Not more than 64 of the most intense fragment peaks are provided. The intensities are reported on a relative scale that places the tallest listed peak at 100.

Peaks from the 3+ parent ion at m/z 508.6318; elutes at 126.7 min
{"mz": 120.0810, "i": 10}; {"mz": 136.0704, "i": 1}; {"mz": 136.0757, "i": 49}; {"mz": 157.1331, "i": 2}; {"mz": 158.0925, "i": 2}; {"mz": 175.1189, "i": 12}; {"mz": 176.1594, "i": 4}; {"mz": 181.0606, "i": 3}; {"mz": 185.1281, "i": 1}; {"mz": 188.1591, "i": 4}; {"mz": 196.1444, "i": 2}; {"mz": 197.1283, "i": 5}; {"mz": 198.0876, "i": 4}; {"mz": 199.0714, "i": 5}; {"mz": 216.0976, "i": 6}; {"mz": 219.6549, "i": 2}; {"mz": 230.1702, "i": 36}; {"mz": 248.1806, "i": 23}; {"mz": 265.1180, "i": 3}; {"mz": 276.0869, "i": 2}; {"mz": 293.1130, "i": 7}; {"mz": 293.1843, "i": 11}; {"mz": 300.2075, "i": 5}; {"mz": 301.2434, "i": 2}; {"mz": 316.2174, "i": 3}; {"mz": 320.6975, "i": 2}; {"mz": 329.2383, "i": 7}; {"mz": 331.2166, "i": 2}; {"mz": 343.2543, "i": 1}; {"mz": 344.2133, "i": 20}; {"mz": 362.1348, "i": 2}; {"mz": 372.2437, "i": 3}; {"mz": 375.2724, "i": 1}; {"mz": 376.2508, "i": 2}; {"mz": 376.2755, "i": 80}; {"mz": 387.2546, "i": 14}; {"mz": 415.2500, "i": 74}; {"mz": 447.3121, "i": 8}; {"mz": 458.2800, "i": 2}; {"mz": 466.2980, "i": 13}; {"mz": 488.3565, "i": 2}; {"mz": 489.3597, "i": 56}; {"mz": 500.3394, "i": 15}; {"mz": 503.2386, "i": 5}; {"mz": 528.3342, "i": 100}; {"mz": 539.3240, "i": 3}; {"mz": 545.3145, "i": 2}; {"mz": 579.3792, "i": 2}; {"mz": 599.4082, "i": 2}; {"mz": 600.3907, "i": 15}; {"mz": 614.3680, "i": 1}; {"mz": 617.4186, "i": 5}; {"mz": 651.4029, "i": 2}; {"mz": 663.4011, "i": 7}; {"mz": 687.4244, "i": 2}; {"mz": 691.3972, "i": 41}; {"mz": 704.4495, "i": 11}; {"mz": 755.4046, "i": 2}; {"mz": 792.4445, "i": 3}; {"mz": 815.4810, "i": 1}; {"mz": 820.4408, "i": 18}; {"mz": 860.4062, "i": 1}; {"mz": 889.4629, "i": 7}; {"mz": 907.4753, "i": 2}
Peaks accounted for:
136.0757	Y immonium
157.1331	AL-CO internal
185.1281	AL internal
198.0876	SQ-H2O internal
216.0976	SQ internal
230.1702	cleaved tag
265.1180	YE-CO internal
293.1130	YE internal
316.2174	a1
344.2133	b1
376.2755	y1
387.2546	a2
415.2500	b2
489.3597	y2
500.3394	a3
528.3342	b3
599.4082	y3-H2O
600.3907	y3-NH3
617.4186	y3
663.4011	a4
687.4244	y4-NH3
691.3972	b4
704.4495	y4
792.4445	a5
815.4810	y5-H2O
820.4408	b5
889.4629	b6-H2O
907.4753	b6
Potential peptides: {"(+229.16)-NALYESQLK(+229.16)": 0.99}
Chemical formula: C63[13C]8H116N14[15N]2O20 | Monoisotopic mass: 1522.8761 Da | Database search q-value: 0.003 | Source protein: Transmembrane protein 181 (TMEM181, Q9P2C4) | Observed mass: 1522.874 Da

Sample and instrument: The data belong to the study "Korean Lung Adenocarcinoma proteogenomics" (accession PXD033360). The biological material was derived from Homo sapiens. The sample: material: lung tissue; clinical group: never-smoker lung adenocarcinoma without EGFR or ALK alteration; extract: tryptic peptides, high-pH reversed-phase fraction, global proteome; fraction: 24. Enzyme: trypsin. Peptides were fragmented with HCD and the spectra were recorded on Q Exactive.